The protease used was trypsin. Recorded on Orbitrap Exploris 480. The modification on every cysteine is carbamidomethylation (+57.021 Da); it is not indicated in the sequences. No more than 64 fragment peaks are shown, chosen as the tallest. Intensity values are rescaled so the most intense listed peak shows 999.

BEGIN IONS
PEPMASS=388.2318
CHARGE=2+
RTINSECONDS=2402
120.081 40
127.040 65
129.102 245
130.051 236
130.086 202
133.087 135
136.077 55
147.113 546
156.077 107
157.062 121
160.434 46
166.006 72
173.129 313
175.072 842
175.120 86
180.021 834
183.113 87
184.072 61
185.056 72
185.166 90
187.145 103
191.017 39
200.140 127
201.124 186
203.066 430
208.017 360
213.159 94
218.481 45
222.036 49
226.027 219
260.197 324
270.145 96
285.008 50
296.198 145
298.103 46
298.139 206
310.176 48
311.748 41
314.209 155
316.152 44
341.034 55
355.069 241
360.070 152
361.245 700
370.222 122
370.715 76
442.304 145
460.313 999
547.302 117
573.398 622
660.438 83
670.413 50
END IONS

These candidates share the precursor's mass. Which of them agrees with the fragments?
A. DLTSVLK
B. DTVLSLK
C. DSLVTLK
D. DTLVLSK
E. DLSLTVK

DSLVTLK, option C.

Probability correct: 99%
Fragment matches: y1-H2O+ 129.102; y1-NH3+ 130.086; y1+ 147.113; int(SL-CO) 173.129; a2+ 175.072; int(SL-H2O) 183.113; b2-H2O+ 185.056; int(LV-CO) 185.166; int(SL) 201.124; b2+ 203.066; int(LV) 213.159; y2+ 260.197; int(LVT-H2O) 296.198; b3-H2O+ 298.139; int(LVT) 314.209; b3+ 316.152; y3+ 361.245; y4-H2O+ 442.304; y4+ 460.313; y5+ 573.398; y6+ 660.438